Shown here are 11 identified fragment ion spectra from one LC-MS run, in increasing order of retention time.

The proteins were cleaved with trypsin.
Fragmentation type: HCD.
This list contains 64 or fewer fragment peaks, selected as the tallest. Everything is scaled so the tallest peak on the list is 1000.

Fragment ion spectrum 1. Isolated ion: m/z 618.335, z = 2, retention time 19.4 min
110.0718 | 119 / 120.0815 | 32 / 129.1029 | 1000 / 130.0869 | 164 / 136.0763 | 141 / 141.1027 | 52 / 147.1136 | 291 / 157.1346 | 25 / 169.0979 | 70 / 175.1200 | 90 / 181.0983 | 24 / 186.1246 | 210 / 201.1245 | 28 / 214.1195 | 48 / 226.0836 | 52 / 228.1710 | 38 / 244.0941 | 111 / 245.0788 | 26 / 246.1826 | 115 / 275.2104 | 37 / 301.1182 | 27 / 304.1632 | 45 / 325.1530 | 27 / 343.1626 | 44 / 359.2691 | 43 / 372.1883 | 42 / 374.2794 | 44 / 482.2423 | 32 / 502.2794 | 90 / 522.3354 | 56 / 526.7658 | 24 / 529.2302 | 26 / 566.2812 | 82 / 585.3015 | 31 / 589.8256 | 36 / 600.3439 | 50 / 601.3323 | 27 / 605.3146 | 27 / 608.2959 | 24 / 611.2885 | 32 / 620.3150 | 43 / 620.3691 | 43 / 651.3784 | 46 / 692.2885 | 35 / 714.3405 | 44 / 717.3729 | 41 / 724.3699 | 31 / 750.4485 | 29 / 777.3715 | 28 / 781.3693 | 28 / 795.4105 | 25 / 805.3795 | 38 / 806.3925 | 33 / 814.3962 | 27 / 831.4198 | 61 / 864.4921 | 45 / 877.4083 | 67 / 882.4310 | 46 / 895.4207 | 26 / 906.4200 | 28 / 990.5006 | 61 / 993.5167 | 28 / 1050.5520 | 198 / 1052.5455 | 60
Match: GKGENVEYLVK
Probability correct: 99%
Monoisotopic mass: 1234.6558 Da
Bond coverage: 10 of 10
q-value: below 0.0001
Precursor neutral mass: 1234.655 Da
Peak labels: 129.10 [y(1)-18] | 130.09 [y(1)-17] | 136.08 [immonium Y] | 147.11 [y(1)] | 169.10 [b(2)-17] | 186.12 [b(2)] | 228.17 [y(2)-18] | 246.18 [y(2)] | 301.12 [int(GEN)] | 325.15 [int(ENV-18)] | 343.16 [int(ENV)] | 359.27 [y(3)] | 372.19 [b(4)] | 522.34 [y(4)] | 585.30 [b(6)] | 589.83 [y(10)^2+] | 651.38 [y(5)] | 714.34 [b(7)] | 750.45 [y(6)] | 864.49 [y(7)] | 877.41 [b(8)] | 990.50 [b(9)] | 993.52 [y(8)] | 1050.55 [y(9)]

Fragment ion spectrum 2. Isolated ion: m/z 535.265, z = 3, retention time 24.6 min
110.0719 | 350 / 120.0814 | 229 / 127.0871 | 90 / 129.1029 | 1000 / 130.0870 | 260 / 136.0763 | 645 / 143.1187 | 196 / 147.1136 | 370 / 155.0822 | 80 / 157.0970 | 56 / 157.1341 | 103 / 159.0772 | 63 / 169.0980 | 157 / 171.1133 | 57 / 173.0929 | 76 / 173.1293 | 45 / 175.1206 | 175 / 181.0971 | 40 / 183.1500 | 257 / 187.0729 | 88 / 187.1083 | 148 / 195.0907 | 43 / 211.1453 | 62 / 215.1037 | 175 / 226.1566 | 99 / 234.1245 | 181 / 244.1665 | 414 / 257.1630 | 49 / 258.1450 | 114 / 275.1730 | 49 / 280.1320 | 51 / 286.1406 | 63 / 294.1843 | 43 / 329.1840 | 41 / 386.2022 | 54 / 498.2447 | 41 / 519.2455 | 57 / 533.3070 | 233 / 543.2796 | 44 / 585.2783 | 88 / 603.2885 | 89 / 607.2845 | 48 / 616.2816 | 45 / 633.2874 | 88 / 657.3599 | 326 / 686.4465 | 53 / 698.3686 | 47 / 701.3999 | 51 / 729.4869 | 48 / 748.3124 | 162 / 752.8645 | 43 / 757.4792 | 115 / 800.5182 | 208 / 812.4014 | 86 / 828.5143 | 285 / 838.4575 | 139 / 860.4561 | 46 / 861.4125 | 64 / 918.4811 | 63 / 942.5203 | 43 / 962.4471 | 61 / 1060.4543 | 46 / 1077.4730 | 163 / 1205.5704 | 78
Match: VDAIKDTLDNDEQK
Probability correct: 99%
Monoisotopic mass: 1602.7737 Da
Bond coverage: 11 of 13
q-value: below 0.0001
Precursor neutral mass: 1602.773 Da
Peak labels: 129.10 [y(1)-18] | 130.09 [y(1)-17] | 147.11 [y(1)] | 187.11 [a(2)] | 215.10 [b(2)] | 257.16 [y(2)-18] | 258.15 [a(3)] | 275.17 [y(2)] | 286.14 [b(3)] | 386.20 [y(3)-18] | 519.25 [y(4)] | 543.28 [b(10)^2+] | 603.29 [y(10)^2+] | 633.29 [y(5)] | 748.31 [y(6)] | 752.86 [y(13)^2+] | 962.45 [y(8)] | 1060.45 [y(9)-17] | 1077.47 [y(9)] | 1205.57 [y(10)]

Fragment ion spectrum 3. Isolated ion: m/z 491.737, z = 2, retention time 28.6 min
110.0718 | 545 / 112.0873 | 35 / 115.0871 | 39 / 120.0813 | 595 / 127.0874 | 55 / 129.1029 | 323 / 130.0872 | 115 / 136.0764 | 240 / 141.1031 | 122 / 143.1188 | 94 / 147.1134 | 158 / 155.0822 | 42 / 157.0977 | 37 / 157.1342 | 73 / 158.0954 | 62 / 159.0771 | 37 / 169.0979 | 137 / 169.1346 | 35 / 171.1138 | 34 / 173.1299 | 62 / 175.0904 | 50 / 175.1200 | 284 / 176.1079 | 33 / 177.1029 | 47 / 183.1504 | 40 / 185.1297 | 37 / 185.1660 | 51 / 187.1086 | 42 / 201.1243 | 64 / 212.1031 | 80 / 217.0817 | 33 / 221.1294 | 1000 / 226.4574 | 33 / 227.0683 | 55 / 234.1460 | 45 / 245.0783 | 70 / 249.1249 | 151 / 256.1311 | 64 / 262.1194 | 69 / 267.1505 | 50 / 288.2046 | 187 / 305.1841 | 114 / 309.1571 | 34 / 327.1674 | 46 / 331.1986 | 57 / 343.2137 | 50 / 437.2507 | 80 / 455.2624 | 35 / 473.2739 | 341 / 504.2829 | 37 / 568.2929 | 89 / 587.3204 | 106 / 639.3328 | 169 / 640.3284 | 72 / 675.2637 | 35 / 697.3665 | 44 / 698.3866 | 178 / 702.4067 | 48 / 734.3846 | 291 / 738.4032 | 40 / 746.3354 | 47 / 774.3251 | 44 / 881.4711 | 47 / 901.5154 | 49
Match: EDVAMVYR
Probability correct: 99%
Monoisotopic mass: 981.4590 Da
Bond coverage: 5 of 7
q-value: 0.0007
Precursor neutral mass: 981.459 Da
Peak labels: 112.09 [immonium R-17] | 136.08 [immonium Y] | 158.10 [y(1)-17] | 175.12 [y(1)] | 217.08 [a(2)] | 227.07 [b(2)-18] | 245.08 [b(2)] | 437.25 [y(3)] | 568.29 [y(4)] | 639.33 [y(5)] | 738.40 [y(6)]

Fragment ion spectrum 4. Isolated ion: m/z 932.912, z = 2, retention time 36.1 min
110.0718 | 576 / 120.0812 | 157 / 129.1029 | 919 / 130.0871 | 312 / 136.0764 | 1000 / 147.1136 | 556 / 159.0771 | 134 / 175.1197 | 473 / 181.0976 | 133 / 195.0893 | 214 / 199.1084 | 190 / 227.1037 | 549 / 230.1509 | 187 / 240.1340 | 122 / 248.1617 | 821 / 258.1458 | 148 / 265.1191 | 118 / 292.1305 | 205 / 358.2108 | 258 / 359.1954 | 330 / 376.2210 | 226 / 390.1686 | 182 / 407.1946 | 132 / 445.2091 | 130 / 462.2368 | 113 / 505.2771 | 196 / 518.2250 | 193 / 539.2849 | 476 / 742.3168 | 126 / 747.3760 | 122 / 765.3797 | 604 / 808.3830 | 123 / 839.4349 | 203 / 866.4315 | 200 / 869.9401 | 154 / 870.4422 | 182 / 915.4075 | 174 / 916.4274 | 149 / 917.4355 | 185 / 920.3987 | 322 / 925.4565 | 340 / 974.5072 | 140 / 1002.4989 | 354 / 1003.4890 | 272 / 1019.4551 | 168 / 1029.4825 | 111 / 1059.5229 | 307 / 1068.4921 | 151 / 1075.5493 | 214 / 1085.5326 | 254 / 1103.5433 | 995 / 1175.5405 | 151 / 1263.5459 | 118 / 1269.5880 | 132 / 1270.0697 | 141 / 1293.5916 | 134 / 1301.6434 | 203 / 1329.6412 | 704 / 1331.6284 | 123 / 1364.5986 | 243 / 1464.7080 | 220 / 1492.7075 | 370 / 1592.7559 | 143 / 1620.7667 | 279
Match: SLYHTEDVPQEMMER
Probability correct: 90%
Monoisotopic mass: 1863.8131 Da
Bond coverage: 5 of 14
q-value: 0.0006
Precursor neutral mass: 1863.809 Da
Peak labels: 110.07 [immonium H] | 136.08 [immonium Y] | 175.12 [y(1)] | 742.32 [y(12)-18^2+] | 920.40 [y(7)] | 1019.46 [y(8)] | 1263.55 [y(10)] | 1364.60 [y(11)]

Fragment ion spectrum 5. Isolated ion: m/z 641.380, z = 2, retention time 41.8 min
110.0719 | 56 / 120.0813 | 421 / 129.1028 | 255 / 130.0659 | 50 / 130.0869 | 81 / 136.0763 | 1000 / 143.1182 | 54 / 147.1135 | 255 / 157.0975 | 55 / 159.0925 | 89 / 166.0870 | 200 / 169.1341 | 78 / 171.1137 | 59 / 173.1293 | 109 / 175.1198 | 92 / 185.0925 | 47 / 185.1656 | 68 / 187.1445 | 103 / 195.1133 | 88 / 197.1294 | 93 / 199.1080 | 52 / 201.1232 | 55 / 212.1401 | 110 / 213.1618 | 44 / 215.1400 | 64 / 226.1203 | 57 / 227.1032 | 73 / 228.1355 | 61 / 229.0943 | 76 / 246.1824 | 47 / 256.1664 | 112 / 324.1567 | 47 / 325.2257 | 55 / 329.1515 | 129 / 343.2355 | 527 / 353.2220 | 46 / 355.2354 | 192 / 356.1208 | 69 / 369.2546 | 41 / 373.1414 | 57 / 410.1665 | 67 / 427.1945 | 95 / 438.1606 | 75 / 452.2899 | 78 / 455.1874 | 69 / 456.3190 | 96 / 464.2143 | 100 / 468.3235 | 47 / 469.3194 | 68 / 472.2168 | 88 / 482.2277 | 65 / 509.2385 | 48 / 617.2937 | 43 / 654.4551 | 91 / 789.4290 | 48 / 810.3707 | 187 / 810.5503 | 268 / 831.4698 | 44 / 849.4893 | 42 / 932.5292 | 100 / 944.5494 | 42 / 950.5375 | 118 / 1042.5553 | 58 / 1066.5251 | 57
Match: GSNNVGVVVIPVK
Probability correct: 99%
Monoisotopic mass: 1280.7452 Da
Bond coverage: 6 of 12
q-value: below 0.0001
Precursor neutral mass: 1280.745 Da
Peak labels: 129.10 [y(1)-18] | 130.09 [y(1)-17] | 147.11 [y(1)] | 246.18 [y(2)] | 256.17 [int(VGV)] | 325.23 [y(3)-18] | 343.24 [y(3)] | 355.24 [int(VGVV)] | 356.12 [b(4)-17] | 455.19 [b(5)-17] | 456.32 [y(4)] | 472.22 [b(5)] | 654.46 [y(6)] | 810.55 [y(8)]

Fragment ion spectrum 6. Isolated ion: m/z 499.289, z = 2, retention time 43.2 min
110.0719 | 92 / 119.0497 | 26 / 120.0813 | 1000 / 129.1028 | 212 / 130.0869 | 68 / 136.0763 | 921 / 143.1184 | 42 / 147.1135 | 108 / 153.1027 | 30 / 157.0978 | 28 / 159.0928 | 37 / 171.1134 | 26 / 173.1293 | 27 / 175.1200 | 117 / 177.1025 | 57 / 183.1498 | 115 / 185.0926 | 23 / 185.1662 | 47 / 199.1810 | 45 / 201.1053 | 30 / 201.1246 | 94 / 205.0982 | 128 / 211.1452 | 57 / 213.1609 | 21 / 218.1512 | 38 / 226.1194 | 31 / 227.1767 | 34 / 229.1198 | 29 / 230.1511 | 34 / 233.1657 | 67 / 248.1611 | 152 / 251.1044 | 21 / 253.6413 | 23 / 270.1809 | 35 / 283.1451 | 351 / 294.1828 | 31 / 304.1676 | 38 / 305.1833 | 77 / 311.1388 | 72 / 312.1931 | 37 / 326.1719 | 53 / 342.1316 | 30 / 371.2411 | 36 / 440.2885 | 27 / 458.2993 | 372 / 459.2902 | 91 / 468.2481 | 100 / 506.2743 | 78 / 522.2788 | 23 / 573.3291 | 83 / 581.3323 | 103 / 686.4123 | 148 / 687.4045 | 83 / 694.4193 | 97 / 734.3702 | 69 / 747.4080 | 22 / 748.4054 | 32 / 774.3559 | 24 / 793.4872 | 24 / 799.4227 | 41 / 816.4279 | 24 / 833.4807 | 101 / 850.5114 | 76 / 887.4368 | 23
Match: FGVILYSAK
Probability correct: 99%
Monoisotopic mass: 996.5644 Da
Bond coverage: 8 of 8
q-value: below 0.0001
Precursor neutral mass: 996.563 Da
Peak labels: 120.08 [immonium F] | 129.10 [y(1)-18] | 130.09 [y(1)-17] | 136.08 [immonium Y] | 147.11 [y(1)] | 157.10 [int(GV)] | 177.10 [a(2)] | 185.17 [int(VI-28)] | 199.18 [int(IL-28)] | 201.12 [y(2)-17] | 205.10 [b(2)] | 213.16 [int(VI)] | 218.15 [y(2)] | 227.18 [int(IL)] | 251.10 [int(YS)] | 270.18 [int(GVI)] | 304.17 [b(3)] | 305.18 [y(3)] | 468.25 [y(4)] | 581.33 [y(5)] | 694.42 [y(6)] | 793.49 [y(7)] | 833.48 [y(8)-17] | 850.51 [y(8)]

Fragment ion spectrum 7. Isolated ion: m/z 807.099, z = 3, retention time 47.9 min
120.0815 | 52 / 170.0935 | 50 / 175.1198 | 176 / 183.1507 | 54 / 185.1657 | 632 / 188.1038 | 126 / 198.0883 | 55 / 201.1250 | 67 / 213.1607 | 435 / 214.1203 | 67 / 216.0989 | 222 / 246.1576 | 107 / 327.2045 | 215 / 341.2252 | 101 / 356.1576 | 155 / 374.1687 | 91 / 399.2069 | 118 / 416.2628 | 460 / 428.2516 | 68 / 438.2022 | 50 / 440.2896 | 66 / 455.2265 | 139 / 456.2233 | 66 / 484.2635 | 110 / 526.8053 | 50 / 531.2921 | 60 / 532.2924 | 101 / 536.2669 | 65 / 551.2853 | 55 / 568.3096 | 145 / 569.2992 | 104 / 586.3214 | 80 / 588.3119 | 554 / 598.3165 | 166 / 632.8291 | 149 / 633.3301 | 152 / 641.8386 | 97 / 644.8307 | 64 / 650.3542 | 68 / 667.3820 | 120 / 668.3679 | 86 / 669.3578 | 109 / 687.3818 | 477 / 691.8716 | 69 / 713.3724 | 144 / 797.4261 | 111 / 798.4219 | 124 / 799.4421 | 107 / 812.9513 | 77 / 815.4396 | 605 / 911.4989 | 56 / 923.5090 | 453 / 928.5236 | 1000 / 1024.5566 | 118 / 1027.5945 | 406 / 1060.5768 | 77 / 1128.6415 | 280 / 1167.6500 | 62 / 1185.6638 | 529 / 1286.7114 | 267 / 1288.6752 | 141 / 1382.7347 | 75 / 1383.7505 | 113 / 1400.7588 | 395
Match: RLFDHQLGLDSLTPISSIHNR
Probability correct: 99%
Monoisotopic mass: 2418.2768 Da
Bond coverage: 10 of 20
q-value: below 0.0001
Precursor neutral mass: 2418.275 Da
Peak labels: 120.08 [immonium F] | 175.12 [y(1)] | 399.21 [b(6)^2+] | 484.26 [b(8)^2+] | 532.29 [b(4)] | 598.32 [b(10)^2+] | 632.83 [b(11)-18^2+] | 633.33 [b(11)-18^2+ isotope] | 641.84 [b(11)^2+] | 713.37 [y(6)] | 797.43 [b(14)^2+] | 923.51 [y(8)] | 1024.56 [y(9)]
Looks chimeric with: IVNTGTVLQVGDGIAR (2+), giving 213.16 [b(2)] | 246.16 [y(2)] | 327.20 [b(3)] | 416.26 [y(4)] | 428.25 [b(4)] | 531.29 [y(5)] | 586.32 [b(6)] | 588.31 [y(6)] | 687.38 [y(7)] | 815.44 [y(8)] | 928.52 [y(9)] | 1027.59 [y(10)] | 1128.64 [y(11)] | 1185.66 [y(12)] | 1286.71 [y(13)] | 1400.76 [y(14)]

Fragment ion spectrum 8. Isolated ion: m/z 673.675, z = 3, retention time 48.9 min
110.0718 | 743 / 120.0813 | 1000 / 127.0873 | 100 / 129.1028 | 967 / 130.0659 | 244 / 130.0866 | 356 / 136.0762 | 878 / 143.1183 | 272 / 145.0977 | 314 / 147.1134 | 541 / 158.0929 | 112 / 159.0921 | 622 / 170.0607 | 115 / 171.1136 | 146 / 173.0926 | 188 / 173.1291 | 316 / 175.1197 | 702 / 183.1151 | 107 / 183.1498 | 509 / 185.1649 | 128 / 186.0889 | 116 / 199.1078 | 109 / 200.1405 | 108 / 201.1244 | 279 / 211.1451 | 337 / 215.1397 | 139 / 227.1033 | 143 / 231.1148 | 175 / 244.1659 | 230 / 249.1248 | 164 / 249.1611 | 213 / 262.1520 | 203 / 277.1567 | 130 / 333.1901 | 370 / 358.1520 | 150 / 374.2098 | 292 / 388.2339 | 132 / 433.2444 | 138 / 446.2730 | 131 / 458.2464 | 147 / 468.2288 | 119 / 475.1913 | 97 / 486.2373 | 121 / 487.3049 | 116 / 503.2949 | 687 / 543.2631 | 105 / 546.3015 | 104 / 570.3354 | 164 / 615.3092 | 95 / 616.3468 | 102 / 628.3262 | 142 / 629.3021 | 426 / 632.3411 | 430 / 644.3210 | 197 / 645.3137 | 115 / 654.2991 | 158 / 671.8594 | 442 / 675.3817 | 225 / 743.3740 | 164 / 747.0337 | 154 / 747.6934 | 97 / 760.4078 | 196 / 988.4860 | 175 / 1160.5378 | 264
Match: TAPIYITVGDGGNQEGLASR
Probability correct: 99%
Monoisotopic mass: 2018.0069 Da
Bond coverage: 11 of 19
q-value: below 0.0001
Precursor neutral mass: 2018.003 Da
Peak labels: 136.08 [immonium Y] | 145.10 [a(2)] | 158.09 [y(1)-17] | 173.09 [b(2)] | 175.12 [y(1)] | 262.15 [y(2)] | 333.19 [y(3)] | 374.21 [int(PIY)] | 446.27 [y(4)] | 486.24 [y(10)-17^2+] | 503.29 [y(5)] | 543.26 [y(11)-18^2+] | 546.30 [b(5)] | 615.31 [y(6)-17] | 632.34 [y(6)] | 743.37 [y(7)-17] | 760.41 [y(7)] | 988.49 [y(10)] | 1160.54 [y(12)]

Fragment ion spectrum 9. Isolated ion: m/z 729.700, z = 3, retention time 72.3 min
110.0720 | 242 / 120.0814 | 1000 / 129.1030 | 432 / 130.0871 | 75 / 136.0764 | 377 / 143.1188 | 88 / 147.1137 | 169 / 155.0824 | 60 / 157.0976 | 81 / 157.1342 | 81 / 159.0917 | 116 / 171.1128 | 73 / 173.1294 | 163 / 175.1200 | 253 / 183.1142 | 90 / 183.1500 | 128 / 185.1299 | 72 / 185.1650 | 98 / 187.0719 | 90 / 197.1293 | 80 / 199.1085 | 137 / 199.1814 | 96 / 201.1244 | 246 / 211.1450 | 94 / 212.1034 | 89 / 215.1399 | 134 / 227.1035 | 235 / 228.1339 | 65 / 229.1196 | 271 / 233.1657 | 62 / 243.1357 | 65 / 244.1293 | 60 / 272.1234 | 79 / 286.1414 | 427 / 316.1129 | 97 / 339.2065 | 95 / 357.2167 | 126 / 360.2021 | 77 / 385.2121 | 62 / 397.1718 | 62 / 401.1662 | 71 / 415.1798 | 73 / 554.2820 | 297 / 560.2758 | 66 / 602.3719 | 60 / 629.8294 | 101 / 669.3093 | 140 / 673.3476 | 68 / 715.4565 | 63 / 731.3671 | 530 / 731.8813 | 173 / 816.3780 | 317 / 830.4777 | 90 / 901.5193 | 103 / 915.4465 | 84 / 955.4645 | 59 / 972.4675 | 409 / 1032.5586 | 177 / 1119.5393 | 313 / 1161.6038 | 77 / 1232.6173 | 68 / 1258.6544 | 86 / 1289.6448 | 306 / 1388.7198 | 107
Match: IDGVEGEVVGLFGVFDGHGGAR
Probability correct: 99%
Monoisotopic mass: 2186.0756 Da
Bond coverage: 14 of 21
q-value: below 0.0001
Precursor neutral mass: 2186.078 Da
Peak labels: 110.07 [immonium H] | 120.08 [immonium F] | 129.10 [int(GV-28)] | 143.12 [int(GL-28)] | 157.10 [int(GV)] | 171.11 [int(GL)] | 175.12 [y(1)] | 187.07 [int(EG)] | 201.12 [a(2)] | 229.12 [b(2)] | 272.12 [int(DGV)] | 286.14 [b(3)] | 316.11 [int(EGE)] | 357.22 [a(4)] | 360.20 [y(4)] | 385.21 [b(4)] | 401.17 [int(DGVE)] | 554.28 [y(6)] | 560.28 [y(11)^2+] | 669.31 [y(7)] | 816.38 [y(8)] | 915.45 [y(9)] | 972.47 [y(10)] | 1119.54 [y(11)] | 1232.62 [y(12)] | 1289.64 [y(13)] | 1388.72 [y(14)]

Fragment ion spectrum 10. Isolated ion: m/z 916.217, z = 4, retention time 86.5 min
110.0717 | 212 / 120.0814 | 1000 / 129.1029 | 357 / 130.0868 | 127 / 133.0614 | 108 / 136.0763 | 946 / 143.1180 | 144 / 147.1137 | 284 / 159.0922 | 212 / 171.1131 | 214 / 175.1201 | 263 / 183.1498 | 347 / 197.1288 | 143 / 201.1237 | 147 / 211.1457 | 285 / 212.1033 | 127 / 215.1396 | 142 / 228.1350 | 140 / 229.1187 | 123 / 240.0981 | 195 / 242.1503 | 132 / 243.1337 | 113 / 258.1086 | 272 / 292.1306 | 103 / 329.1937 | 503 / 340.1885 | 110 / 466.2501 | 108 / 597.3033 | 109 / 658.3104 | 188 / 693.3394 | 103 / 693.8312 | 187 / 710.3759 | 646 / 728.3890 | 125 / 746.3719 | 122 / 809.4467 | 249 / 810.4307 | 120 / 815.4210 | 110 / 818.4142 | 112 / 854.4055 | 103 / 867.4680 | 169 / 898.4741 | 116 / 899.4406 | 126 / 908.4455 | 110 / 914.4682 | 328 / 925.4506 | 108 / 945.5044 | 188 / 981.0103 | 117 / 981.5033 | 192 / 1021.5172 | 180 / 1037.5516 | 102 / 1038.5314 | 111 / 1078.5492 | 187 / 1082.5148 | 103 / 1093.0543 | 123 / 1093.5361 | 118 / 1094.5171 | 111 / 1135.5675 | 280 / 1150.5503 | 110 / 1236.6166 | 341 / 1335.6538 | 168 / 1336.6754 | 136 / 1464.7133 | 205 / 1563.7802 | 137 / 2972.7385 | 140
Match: EQFPILSYGDFYQLAGVVAVEVTGGPDVPFHPGR
Probability correct: 99%
Monoisotopic mass: 3660.8253 Da
Bond coverage: 20 of 33
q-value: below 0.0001
Precursor neutral mass: 3660.839 Da
Peak labels: 110.07 [immonium H] | 120.08 [immonium F] | 136.08 [immonium Y] | 143.12 [int(VA-28)] | 171.11 [int(VA)] | 175.12 [y(1)] | 183.15 [int(PI-28)] | 197.13 [int(VP)] | 201.12 [int(LS)] | 211.15 [int(PI)] | 212.10 [int(GGP)] | 228.14 [int(AGV)] | 229.12 [int(VE)] | 240.10 [b(2)-18] | 242.15 [int(QL)] | 258.11 [b(2)] | 292.13 [int(YQ)] | 329.19 [y(3)] | 466.25 [y(4)] | 597.30 [b(5)-18] | 693.34 [y(6)-17] | 710.38 [y(6)] | 728.39 [b(6)] | 809.45 [y(7)] | 815.42 [b(7)] | 867.47 [y(17)^2+] | 945.50 [y(19)^2+] | 981.01 [y(20)^2+] | 981.50 [y(20)^2+ isotope] | 1021.52 [y(9)] | 1037.55 [y(21)^2+] | 1078.55 [y(10)] | 1093.05 [y(22)-17^2+] | 1135.57 [y(11)] | 1150.55 [b(10)] | 1236.62 [y(12)] | 1335.65 [y(13)] | 1464.71 [y(14)] | 1563.78 [y(15)]

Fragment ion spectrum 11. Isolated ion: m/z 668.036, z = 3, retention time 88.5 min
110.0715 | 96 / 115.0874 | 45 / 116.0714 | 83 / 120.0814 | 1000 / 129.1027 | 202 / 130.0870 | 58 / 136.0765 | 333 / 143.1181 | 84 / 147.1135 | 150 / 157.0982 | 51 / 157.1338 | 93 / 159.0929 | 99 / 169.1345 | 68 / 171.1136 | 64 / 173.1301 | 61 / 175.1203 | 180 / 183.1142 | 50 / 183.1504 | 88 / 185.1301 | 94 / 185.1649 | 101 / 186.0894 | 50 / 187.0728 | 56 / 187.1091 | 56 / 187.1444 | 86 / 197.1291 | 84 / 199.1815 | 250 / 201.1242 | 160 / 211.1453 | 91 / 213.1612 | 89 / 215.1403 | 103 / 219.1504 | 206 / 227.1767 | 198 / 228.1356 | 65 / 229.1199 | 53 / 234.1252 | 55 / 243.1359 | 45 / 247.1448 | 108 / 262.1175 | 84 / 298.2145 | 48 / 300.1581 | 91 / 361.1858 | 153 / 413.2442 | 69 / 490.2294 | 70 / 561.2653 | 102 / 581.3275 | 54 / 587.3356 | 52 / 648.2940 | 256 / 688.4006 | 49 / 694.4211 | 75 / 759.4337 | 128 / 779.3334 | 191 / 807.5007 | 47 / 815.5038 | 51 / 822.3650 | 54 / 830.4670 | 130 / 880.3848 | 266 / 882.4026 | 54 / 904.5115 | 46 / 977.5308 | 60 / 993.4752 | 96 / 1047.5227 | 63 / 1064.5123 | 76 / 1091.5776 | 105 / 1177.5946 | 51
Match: LLADILSVLALTMSAEGER
Probability correct: 99%
Monoisotopic mass: 2001.0816 Da
Bond coverage: 13 of 18
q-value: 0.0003
Precursor neutral mass: 2001.086 Da
Peak labels: 175.12 [y(1)] | 199.18 [a(2)] | 227.18 [b(2)] | 298.21 [b(3)] | 300.16 [int(LAD)] | 361.19 [y(3)] | 413.24 [b(4)] | 490.23 [y(4)] | 561.27 [y(5)] | 648.29 [y(6)] | 779.33 [y(7)] | 807.50 [b(8)-18] | 880.38 [y(8)] | 993.48 [y(9)] | 1064.51 [y(10)] | 1177.59 [y(11)]